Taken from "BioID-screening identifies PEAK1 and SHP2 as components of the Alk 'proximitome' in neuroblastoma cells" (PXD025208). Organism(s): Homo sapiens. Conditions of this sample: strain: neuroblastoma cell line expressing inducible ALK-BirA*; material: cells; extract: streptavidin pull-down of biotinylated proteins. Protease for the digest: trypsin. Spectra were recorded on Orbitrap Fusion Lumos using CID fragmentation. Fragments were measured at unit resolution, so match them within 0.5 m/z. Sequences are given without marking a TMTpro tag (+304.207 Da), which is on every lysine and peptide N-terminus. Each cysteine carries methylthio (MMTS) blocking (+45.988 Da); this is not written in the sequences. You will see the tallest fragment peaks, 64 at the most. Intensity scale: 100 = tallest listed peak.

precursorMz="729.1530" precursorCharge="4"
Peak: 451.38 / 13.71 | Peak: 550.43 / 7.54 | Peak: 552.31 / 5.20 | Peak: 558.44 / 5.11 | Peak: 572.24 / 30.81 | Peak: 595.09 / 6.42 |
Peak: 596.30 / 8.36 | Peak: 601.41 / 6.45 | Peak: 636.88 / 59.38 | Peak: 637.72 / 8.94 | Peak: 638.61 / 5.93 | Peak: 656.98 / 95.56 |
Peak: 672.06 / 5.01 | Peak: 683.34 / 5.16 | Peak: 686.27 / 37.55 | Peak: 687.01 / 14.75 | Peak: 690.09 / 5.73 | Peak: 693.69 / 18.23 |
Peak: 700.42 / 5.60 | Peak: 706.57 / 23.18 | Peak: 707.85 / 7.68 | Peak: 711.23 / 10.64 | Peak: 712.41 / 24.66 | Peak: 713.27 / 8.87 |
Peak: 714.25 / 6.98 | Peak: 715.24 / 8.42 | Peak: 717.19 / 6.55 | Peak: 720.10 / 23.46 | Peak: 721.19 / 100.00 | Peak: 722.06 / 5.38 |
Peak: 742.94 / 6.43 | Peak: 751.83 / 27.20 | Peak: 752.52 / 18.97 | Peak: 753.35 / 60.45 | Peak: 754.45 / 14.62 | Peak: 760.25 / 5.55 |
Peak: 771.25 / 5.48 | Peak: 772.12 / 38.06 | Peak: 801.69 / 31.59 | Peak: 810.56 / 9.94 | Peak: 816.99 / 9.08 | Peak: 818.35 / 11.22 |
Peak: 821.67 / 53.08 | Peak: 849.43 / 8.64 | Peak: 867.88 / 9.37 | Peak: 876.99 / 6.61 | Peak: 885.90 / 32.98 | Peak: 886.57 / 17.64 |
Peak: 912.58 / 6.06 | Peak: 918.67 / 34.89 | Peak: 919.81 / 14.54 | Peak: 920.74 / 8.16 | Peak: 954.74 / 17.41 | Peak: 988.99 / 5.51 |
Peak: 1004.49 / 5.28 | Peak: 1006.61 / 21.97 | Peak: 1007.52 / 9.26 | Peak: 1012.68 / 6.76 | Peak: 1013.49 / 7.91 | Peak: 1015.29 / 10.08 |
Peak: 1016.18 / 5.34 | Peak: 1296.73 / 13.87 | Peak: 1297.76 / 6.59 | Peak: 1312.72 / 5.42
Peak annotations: y6 (558.44), y8 +PG (712.41), y11 +PAK (1312.72), y11(2+) (656.98), y12(2+) +V (706.57), y13(2+) +M (772.12), y14(2+) +V (821.67), y16(2+) +HE (954.74), y19(3+) +GPV (721.19), b4 (753.35), b5 +G (810.56), b7 +PV (1006.61), b8(2+) +H (572.24), b10(2+) +EV (686.27), b11(2+) +M (751.83), b12(2+) +V (801.69), b11-18(2+) (742.94), b9(2+) or y16(3+) (636.88), y15(2+) or b14(2+) (885.90), y8 13C (713.27), b4 13C (754.45), b7 13C (1007.52)
Suggested sequence: GLYDGPVHEVMVPAKPGSGAPAR
How sure: 99%
Mods: only the fixed ones
Calculated mass: 2912.5828 Da
Precursor error: +0.0 ppm
Bonds covered: 10 of 22
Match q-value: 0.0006
Source protein: Dihydropyrimidinase-related protein 4 (DPYSL4, O14531)
Residues: 497-519
Taxon: Homo sapiens
Precursor neutral mass: 2912.583 Da
Stretches of unproven order: G1-D4, P6-V7, P13-K15, P16-G17, S18-R23